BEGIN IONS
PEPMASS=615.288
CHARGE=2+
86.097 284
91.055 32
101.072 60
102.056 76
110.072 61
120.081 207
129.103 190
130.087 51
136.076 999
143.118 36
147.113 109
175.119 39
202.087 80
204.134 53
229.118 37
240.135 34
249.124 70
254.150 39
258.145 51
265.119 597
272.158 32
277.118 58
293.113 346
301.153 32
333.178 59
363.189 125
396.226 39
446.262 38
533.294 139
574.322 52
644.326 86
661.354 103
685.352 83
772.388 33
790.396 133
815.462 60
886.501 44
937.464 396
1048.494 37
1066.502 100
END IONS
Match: YEFEQGLSEK [firm]
Mods: none; Molecular formula: C55H80N12O20; Matched intensity: 83%; Organism: Mus musculus; Measured neutral mass: 1228.561 Da; Order not fixed by the main ion series: G6-L7, S8-E9
Fragment assignments: 86.097 immonium L/I | 101.072 immonium Q | 102.056 immonium E | 120.081 immonium F | 129.103 y1-H2O | 130.087 y1-NH3 | 136.076 immonium Y | 147.113 y1 | 249.124 int EF-CO | 258.145 y2-H2O | 265.119 a2 | 277.118 int EF | 293.113 b2 | 363.189 y3 | 533.294 y5 | 644.326 y6-NH3 | 661.354 y6 | 772.388 y7-H2O | 790.396 y7 | 937.464 y8 | 1048.494 y9-H2O | 1066.502 y9

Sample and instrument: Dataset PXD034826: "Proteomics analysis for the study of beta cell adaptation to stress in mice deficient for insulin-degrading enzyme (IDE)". Sample source (organism): Mus musculus. Sample conditions: strain: NOD; material: pancreatic islets. The digest was prepared with trypsin. Data were collected on timsTOF. Fragment m/z values are singly charged equivalents where a charge could be assigned, and as recorded otherwise.